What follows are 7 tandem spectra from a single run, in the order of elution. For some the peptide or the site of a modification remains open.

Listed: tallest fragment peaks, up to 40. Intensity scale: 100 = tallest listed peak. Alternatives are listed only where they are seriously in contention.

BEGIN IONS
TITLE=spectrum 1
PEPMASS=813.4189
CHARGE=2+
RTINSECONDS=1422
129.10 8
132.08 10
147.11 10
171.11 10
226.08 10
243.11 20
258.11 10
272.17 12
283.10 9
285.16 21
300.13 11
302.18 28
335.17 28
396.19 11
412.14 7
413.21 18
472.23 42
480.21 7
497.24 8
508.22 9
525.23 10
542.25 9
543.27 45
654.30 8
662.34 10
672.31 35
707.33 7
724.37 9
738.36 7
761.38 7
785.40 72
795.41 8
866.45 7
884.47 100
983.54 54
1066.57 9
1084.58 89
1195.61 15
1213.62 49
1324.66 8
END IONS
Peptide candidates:
  LGNQETVVLEAHGMK	0.99
Ions assigned:
y1: 147.11
y3: 335.17
y4: 472.23
y5: 543.27
y6: 672.31
y7: 785.40
y8: 884.47
y9: 983.54
y10: 1084.58
y11: 1213.62
b2: 171.11
b3: 285.16
b4: 413.21
b5: 542.25
y1-H2O: 129.10
y6-H2O: 654.30
y8-H2O: 866.45
y10-H2O: 1066.57
y11-H2O: 1195.61
y12-NH3: 1324.66
y12-H2O 2+: 662.34
b4-NH3: 396.19
b5-NH3: 525.23
b7-H2O: 724.37
internal NQ: 243.11
internal QE: 258.11
internal GNQ: 300.13

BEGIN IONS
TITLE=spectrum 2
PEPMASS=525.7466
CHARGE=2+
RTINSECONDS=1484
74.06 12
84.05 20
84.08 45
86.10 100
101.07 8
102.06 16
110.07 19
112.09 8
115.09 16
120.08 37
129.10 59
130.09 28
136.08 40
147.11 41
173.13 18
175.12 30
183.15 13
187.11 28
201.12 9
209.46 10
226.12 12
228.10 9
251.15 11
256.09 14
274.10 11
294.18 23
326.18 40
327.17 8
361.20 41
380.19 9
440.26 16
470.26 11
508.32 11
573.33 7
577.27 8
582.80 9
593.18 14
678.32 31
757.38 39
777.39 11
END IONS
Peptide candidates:
  DGTVTTDWR	0.90
Ions assigned:
y1: 175.12
y2: 361.20
y4: 577.27
y5: 678.32
y6: 777.39
b3: 274.10
y6-H2O 2+: 380.19
b3-H2O: 256.09
imm T: 74.06
imm R-NH3: 112.09

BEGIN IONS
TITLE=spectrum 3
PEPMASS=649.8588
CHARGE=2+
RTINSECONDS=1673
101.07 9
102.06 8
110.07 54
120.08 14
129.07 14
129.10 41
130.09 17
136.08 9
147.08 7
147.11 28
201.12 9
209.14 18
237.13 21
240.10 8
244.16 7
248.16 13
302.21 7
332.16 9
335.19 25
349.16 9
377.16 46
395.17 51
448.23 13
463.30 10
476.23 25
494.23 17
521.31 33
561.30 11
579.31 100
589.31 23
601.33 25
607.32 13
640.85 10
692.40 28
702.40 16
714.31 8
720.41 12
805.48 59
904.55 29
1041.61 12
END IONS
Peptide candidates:
  EQHVLLPFSTK	0.99
Ions assigned:
y1: 147.11
y2: 248.16
y3: 335.19
y5: 579.31
y6: 692.40
y7: 805.48
y8: 904.55
y9: 1041.61
y9 2+: 521.31
b3: 395.17
b4: 494.23
b5: 607.32
b6: 720.41
y1-H2O: 129.10
y1-NH3: 130.09
y5-H2O: 561.30
b2-H2O: 240.10
b3-H2O: 377.16
b4-H2O: 476.23
b5-H2O: 589.31
b6-H2O: 702.40
a1: 102.06
parent-H2O 2+: 640.85
internal HV-CO: 209.14
internal HV: 237.13
internal PFS: 332.16
internal HVLL: 463.30
imm Q: 101.07
imm H: 110.07
imm F: 120.08

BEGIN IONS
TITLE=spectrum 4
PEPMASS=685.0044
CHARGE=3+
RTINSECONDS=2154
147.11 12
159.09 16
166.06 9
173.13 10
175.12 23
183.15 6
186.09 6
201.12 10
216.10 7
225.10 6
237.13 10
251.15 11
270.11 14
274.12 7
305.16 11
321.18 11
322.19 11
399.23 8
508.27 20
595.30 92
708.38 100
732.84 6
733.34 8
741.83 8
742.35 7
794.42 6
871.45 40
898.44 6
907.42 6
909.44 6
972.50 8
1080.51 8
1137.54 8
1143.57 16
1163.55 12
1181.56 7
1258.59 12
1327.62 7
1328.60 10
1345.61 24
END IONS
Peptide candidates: unknown

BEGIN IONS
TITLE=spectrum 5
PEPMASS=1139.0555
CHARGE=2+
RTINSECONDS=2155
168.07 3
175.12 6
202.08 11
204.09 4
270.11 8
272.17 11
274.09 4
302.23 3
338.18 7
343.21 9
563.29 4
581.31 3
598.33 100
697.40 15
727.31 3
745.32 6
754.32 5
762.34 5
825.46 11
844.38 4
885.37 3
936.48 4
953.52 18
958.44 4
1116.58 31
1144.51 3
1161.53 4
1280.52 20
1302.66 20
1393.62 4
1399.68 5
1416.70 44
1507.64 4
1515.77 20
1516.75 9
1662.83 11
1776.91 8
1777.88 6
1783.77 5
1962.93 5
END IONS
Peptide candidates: not identified

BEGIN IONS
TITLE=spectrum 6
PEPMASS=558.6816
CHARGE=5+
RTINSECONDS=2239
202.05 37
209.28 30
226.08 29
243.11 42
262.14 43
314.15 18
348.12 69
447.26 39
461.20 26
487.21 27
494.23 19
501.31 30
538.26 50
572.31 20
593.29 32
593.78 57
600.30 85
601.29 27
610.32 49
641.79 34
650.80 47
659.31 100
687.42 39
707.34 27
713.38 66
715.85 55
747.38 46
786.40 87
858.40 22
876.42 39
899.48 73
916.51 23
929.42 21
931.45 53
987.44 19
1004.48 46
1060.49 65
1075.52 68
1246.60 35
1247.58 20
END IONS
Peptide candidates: unidentified

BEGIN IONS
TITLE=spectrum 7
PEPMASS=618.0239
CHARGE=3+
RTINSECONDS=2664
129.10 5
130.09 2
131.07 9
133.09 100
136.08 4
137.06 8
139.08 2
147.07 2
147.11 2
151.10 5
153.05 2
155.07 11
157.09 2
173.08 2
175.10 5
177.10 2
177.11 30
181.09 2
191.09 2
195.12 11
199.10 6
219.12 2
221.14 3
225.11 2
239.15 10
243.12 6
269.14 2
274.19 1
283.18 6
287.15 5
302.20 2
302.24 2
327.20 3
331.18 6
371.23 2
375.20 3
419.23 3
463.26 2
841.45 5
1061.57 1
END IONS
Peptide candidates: no confident match

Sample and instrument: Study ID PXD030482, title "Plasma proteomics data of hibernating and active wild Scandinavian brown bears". The sample is from Ursus arctos arctos. Plasma proteomics of wild subadult Scandinavian brown bears sampled during hibernation (winter) and in the active state (summer). Paired winter and summer samples from the same bears allow identification of proteins linked to hibernation physiology. Conditions of this sample: material: blood plasma (EDTA); extract: 50K MWCO filter permeate. The peptides come from proteins digested with trypsin. Spectra were acquired by HCD fragmentation; the instrument was Q Exactive HF.